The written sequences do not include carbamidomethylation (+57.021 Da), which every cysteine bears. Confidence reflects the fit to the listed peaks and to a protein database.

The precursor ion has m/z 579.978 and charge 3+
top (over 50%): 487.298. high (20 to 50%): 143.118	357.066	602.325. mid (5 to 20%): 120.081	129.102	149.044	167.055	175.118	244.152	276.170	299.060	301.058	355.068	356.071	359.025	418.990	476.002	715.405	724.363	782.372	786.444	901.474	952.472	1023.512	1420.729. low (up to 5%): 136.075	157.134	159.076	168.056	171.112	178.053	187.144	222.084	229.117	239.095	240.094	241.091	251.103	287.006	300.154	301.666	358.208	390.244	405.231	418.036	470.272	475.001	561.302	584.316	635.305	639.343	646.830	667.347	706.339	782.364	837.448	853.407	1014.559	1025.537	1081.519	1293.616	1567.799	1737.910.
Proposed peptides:
1) GIFKDYIDALDPSKR: firm
Mods: none
Molecular formula: C79H124N20O24
Bond coverage: 12 of 14
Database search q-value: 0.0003
Source protein: Carboxyl-terminal processing protease (SAMN05444388_101511, A0A1M5GQG6)
Location: 71-85
Residues whose order the peaks leave open: G1-I2, S13-K14
Labelled peaks: 120.081 = imm. F; 136.075 = imm. Y; 143.118 = a2; 171.112 = b2; 175.118 = y1; 229.117 = int ID; 244.152 = y4^2; 276.170 = int FK; 300.154 = int IDA; 301.666 = y5^2; 358.208 = y6^2; 390.244 = y3; 470.272 = y4-17; 487.298 = y4; 561.302 = b5; 584.316 = y5-18; 602.325 = y5; 646.830 = y11^2; 715.405 = y6; 724.363 = b6; 786.444 = y7; 837.448 = b7; 901.474 = y8; 952.472 = b8; 1014.559 = y9; 1023.512 = b9; 1420.729 = y12; 1567.799 = y13; 1737.910 = precursor

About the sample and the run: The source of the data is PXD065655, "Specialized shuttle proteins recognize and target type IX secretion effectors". Sample origin: Flavobacterium johnsoniae. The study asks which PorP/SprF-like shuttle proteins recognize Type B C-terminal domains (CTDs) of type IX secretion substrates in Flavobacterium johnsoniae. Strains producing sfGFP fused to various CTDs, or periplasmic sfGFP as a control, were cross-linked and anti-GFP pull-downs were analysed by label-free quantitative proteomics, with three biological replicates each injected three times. Experimental condition: strain: CJ1827 (streptomycin-resistant derivative of ATCC 17061); material: cell lysate; medium: Casitone Yeast Extract (CYE); extract: anti-GFP co-immunoprecipitation after DSSO cross-linking. The digesting enzyme was trypsin. The experiment used Q Exactive Plus as its mass spectrometer. Processing: isotope clusters collapsed and converted to charge 1; other peaks left as measured.